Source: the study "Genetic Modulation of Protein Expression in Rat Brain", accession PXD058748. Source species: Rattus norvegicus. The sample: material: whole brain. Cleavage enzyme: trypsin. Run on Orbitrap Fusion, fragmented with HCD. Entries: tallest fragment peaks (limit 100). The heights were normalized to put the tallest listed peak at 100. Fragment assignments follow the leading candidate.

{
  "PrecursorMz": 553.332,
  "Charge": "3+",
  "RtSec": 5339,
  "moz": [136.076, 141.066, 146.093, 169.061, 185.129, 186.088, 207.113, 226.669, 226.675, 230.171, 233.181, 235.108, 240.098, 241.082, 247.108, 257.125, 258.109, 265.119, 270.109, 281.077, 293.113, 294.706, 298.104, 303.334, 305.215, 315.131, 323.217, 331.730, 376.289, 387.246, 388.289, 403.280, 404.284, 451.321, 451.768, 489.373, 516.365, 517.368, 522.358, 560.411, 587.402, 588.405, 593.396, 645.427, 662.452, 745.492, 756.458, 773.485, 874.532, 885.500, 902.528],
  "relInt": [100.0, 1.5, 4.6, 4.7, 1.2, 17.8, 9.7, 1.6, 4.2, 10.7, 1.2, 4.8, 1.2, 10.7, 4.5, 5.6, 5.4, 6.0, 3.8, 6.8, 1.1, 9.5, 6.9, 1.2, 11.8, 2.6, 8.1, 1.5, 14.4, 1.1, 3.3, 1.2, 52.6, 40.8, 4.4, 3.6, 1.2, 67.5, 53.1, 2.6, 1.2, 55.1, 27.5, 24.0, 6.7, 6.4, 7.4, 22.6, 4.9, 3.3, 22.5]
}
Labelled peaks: 451.321: y1 +K[TMTpro]; 522.358: y2 +A; 593.396: y3 +A; 756.458: y4 +Y; 885.500: y5 +E; 404.284: b1 +[TMTpro]-V; 517.368: b2 +L; 588.405: b3 +A; 645.427: b4 +G; 773.485: b5 +Q; 902.528: b6 +E; 376.289: a1; 489.373: a2; 560.411: a3; 745.492: a5; 874.532: a6; 185.129: int LA; 186.088: int GQ; 207.113: int YA-CO; 235.108: int YA; 240.098: int QE-H2O; 257.125: int AGQ; 258.109: int QE; 265.119: int EY-CO; 293.113: int EY; 315.131: int GQE; 136.076: immonium Y; 305.215: intact tag
Likeliest peptide: [TMTpro]-VLAGQEYAAK[TMTpro]
Conf.: 99%
Intensity explained: 85%
Bond coverage: 9 of 9
Source protein: Calcium/calmodulin-dependent protein kinase type II subunit alpha (Camk2a, P11275)
Residues: 33-42
Precursor neutral mass: 1656.974 Da